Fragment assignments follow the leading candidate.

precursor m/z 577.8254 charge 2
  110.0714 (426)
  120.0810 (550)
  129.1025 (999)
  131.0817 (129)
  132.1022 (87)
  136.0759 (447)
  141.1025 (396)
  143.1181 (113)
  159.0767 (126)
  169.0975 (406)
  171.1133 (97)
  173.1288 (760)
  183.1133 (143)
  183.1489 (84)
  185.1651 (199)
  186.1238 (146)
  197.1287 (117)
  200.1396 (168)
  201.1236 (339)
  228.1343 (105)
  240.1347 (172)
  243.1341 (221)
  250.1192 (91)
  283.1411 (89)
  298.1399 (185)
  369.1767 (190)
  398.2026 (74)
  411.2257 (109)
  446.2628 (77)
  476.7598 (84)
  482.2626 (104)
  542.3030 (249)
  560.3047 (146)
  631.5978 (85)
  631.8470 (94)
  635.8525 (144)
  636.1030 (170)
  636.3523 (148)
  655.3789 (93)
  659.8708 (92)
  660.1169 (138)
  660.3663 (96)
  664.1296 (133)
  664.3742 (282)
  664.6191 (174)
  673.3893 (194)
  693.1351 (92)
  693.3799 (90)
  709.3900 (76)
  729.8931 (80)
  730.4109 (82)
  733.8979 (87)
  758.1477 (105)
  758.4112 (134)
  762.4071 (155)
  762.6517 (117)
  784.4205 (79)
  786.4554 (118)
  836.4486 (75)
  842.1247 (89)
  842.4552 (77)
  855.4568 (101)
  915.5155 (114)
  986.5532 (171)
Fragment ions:
m/z 132.1022: y1
m/z 446.2628: y4
m/z 560.3047: y5
m/z 673.3893: y6
m/z 915.5155: y8
m/z 986.5532: y9
m/z 542.3030: y10++
m/z 169.0975: b2
m/z 240.1347: b3
m/z 369.1767: b4
m/z 482.2626: b5
m/z 709.3900: b7
m/z 243.1341: y2-H2O
m/z 655.3789: y6-H2O
m/z 141.1025: a2
m/z 298.1399: internal PAE
m/z 411.2257: internal PAEI
Candidates, best first:
  APAEILNGKEI, very strong
Modified residues: none
Chemical formula: C51H87N13O17
Backbone bonds with an ion: 8 of 10
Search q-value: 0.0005
Protein's organism: Homo sapiens
Residues whose order the peaks leave open: G8-E10

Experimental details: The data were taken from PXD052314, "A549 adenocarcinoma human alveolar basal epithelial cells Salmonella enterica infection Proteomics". Species listed for the study: Escherichia coli and Homo sapiens. Digestion: none; peptides measured without protease treatment. Recorded with HCD fragmentation (instrument: Orbitrap Exploris 480).